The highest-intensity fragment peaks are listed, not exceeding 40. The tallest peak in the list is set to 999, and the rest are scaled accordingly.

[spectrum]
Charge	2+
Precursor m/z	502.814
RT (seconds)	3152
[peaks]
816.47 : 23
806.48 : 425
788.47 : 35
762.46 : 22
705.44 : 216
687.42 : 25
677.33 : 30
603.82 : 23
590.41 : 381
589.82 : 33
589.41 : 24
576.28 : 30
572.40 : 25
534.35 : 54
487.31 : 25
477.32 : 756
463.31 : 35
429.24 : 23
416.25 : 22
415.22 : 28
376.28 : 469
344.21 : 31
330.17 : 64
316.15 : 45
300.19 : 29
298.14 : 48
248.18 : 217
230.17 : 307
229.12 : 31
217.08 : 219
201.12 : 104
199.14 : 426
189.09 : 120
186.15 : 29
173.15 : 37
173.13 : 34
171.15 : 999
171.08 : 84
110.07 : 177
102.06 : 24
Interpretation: VVTDLTK[+229.1629], 98%
Theoretical neutral mass: 1003.6117 Da
Matched intensity: 84%
Cleavages seen: 5 of 6
Source protein: Albumin (ALB, P49822)
Measured neutral mass: 1003.613 Da
Assigned peaks:
y1	376.28
y2	477.32
y3	590.41
y4	705.44
y5	806.48
b2	199.14
b3	300.19
b4	415.22
y3-H2O	572.40
y4-H2O	687.42
y4-H2O^2	344.21
y5-H2O	788.47
a2	171.15
internal-VT-CO	173.13
internal-TD-CO	189.09
internal-VT	201.12
internal-TD	217.08
internal-DL	229.12
internal-VTD-H2O	298.14
internal-VTD	316.15
internal-TDL	330.17
internal-VTDL	429.24
whole tag	230.17

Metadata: Species of origin: Canis lupus familiaris. The sample: material: cerebrospinal fluid; multiplexed groups: intervertebral disc herniation and healthy control, with pooled internal standard. The sample was digested using trypsin. Spectra from Q Exactive Plus.